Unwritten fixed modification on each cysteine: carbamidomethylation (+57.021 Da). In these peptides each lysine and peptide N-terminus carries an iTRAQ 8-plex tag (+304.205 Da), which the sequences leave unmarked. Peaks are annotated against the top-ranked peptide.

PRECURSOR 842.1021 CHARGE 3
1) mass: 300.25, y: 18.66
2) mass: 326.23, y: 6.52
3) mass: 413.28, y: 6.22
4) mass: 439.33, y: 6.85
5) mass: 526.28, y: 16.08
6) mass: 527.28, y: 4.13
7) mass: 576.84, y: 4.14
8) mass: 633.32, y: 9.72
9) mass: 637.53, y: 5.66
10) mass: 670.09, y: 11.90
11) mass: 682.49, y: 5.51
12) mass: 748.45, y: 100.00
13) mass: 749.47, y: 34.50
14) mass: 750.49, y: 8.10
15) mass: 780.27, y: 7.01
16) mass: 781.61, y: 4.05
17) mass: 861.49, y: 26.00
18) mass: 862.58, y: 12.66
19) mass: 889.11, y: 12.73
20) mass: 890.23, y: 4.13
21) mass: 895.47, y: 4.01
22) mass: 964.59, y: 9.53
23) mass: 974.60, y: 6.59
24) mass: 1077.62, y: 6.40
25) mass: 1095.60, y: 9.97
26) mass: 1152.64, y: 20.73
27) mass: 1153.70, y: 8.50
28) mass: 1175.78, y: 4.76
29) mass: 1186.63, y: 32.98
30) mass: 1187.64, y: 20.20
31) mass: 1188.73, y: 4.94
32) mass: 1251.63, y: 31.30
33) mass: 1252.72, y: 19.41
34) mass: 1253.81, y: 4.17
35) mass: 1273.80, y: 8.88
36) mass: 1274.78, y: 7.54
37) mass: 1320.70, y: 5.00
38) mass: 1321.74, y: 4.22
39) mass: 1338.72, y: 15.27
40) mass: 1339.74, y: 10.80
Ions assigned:
* 326.23 = y5^2
* 748.45 = y6 +P
* 861.49 = y7 +L
* 974.60 = y8 +L
* 1186.63 = y10 +PD
* 1273.80 = y11 +S
* 637.53 = y11^2
* 895.47 = b5
* 1095.60 = b7 +SL
* 1152.64 = b8 +G
* 576.84 = b8^2
* 1251.63 = b9 +V
* 1338.72 = b10 +S
* 670.09 = b10^2
* 889.11 = b14^2
* 1175.78 = b19^2
* 964.59 = b6-H2O
* 1077.62 = b7-H2O
* 1320.70 = b10-H2O
* 633.32 = b3 or y5-H2O
* 749.47 = y6 M+1
* 862.58 = y7 M+1
* 1153.70 = b8 M+1
* 1187.64 = y10 M+1
* 1252.72 = b9 M+1
* 1274.78 = y11 M+1
* 1339.74 = b10 M+1
Candidates, best first:
1) NDVFDSLGVSPDLLPDDFVR (99%)
Modifications: only the fixed ones | Molecular formula: C106[13C]7H174N27[15N]O37 | Intensity explained: 83% | Bond coverage: 10 of 19 | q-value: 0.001 | Protein match: SUMO-activating enzyme subunit 1 (Sae1, Q6AXQ0) | Order taken from the database: N1-D5, S6-L7, P11-D12, D16-V19

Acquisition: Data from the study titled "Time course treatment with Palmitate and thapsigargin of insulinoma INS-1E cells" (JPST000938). Sample organism: Rattus rattus. Sample conditions: material: INS-1E insulinoma cells; strain: INS-1E. For digestion, trypsin was used. The peptide ions were fragmented by CID; the mass spectrometer was LTQ Orbitrap Velos. Fragment tolerance: 0.5 m/z.